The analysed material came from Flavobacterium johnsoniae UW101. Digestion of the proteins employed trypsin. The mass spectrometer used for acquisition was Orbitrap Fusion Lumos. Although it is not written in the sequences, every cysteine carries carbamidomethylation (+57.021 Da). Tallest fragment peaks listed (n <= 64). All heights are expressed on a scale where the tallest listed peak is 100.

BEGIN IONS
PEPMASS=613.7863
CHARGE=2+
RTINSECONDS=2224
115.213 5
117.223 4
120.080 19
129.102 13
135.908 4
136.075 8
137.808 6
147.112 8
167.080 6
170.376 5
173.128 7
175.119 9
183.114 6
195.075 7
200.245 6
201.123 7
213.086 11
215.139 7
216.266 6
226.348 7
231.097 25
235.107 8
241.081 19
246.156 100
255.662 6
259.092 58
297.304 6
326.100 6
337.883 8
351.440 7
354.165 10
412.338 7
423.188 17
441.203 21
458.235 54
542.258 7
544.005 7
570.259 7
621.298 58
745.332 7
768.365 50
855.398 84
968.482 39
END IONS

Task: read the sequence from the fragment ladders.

Precursor m/z 613.7863, charge 2+, neutral mass 1225.558 Da.

For the y series, read from the C-terminus and start from water plus a proton (19.018):
y1 175.119: +156.101 = R
y2 246.156: +71.037 = A
y4 458.235: +212.079 = a gap, perhaps D + P
y5 621.298: +163.063 = Y
y6 768.365: +147.067 = F
y7 855.398: +87.033 = S
y8 968.482: +113.084 = L/I
Step from the last y ion to MH+: 258.08 = perhaps E + E

Combined: [258.08]LSFY[212.079]AR. These steps give only the mass of each gap. L is written for L/I.

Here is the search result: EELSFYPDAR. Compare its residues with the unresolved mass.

The gap of 258.08 is EE, calculated 258.085.
The gap of 212.079 is PD, calculated 212.080.
Whole peptide: calculated 1225.562 Da, measured 1225.558.

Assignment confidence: confident
Assignments: [(120.080, "Imm-F"), (136.075, "Imm-Y"), (173.128, "int LS-CO"), (175.119, "y1"), (183.114, "int LS-H2O"), (201.123, "int LS"), (213.086, "int PD"), (231.097, "a2"), (235.107, "int SF"), (241.081, "b2-H2O"), (246.156, "y2"), (259.092, "b2"), (354.165, "b3-H2O"), (458.235, "y4"), (621.298, "y5"), (768.365, "y6"), (855.398, "y7"), (968.482, "y8")]